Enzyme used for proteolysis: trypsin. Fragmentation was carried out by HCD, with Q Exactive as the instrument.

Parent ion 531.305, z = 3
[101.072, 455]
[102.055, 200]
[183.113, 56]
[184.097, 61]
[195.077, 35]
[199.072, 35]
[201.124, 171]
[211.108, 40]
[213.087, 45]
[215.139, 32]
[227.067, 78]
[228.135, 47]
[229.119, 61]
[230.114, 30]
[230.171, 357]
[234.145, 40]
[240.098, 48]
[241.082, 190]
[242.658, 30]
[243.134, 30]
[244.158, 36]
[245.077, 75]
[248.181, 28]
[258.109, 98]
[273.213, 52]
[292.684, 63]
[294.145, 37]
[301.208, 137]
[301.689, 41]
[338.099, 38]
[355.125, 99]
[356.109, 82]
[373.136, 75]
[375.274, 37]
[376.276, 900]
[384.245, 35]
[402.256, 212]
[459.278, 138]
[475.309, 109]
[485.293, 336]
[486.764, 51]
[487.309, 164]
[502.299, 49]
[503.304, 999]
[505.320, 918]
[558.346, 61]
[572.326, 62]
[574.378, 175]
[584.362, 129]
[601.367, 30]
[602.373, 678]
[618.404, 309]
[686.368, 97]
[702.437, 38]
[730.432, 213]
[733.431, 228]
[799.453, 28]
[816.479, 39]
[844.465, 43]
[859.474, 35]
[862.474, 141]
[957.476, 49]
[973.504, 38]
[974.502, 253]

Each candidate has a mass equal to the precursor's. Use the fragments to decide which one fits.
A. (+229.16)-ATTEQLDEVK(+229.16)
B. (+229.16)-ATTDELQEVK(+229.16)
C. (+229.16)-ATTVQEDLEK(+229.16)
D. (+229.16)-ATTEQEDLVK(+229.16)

Answer: C ((+229.16)-ATTVQEDLEK(+229.16)). b and y ions matched: 4 for A, 4 for B, 12 for C and 4 for D.

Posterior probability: 0.99
Peak identities: 101.072 (Q immonium) | 102.055 (E immonium) | 183.113 (internal-TV-H2O) | 201.124 (internal-TV) | 215.139 (internal-LE-CO) | 227.067 (internal-ED-H2O) | 228.135 (internal-VQ) | 229.119 (internal-DL) | 230.114 (internal-QE-CO) | 230.171 (cleaved tag) | 240.098 (internal-QE-H2O) | 243.134 (internal-LE) | 244.158 (y(2)-H2O++) | 245.077 (internal-ED) | 258.109 (internal-QE) | 273.213 (a(1)) | 301.208 (b(1)) | 355.125 (internal-QED-H2O) | 373.136 (internal-QED) | 376.276 (y(1)) | 384.245 (b(2)-H2O) | 402.256 (b(2)) | 475.309 (a(3)) | 485.293 (b(3)-H2O) | 486.764 (y(6)-H2O++) | 487.309 (y(2)-H2O) | 503.304 (b(3)) | 505.320 (y(2)) | 574.378 (a(4)) | 584.362 (b(4)-H2O) | 602.373 (b(4)) | 618.404 (y(3)) | 702.437 (a(5)) | 730.432 (b(5)) | 733.431 (y(4)) | 844.465 (y(5)-H2O) | 859.474 (b(6)) | 862.474 (y(5)) | 957.476 (b(7)-NH3) | 973.504 (y(6)-NH3) | 974.502 (b(7))